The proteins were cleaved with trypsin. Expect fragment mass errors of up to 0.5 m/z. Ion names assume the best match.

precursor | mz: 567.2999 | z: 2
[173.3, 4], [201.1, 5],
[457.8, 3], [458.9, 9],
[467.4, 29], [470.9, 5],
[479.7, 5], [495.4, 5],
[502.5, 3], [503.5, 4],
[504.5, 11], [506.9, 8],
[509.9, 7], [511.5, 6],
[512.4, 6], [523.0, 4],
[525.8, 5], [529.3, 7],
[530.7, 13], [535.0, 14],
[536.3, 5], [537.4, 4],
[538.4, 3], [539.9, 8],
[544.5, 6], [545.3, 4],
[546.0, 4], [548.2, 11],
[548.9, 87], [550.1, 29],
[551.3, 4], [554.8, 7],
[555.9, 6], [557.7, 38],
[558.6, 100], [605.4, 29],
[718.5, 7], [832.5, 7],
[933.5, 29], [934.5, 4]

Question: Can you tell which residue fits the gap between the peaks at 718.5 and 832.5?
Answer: That is a gap of 114.0, so it matches asparagine (N) (residue mass 114.0).

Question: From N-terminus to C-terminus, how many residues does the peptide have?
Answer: It contains 10 residues.

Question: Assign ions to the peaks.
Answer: 558.6 -> p-H2O^2; 933.5 -> y(8); 605.4 -> y(5); 467.4 -> y(8)^2; 504.5 -> y(4); 832.5 -> y(7); 718.5 -> y(6); 529.3 -> b(5); 512.4 -> b(5)-NH3; 201.1 -> b(2); 934.5 -> y(8) 13C

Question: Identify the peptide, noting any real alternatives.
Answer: TVTNLTNNTR
How sure: secure, 99%

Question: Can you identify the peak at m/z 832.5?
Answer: m/z 832.5 is due to y(7), that is, the last 7 residues (NLTNNTR), charge 1+.

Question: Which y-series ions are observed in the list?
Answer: y4, y5, y6, y7 and y8.

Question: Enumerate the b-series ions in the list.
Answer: b2 and b5.

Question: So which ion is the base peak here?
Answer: The peak at m/z 558.6 comes from p-H2O^2, that is, the whole peptide after loss of water.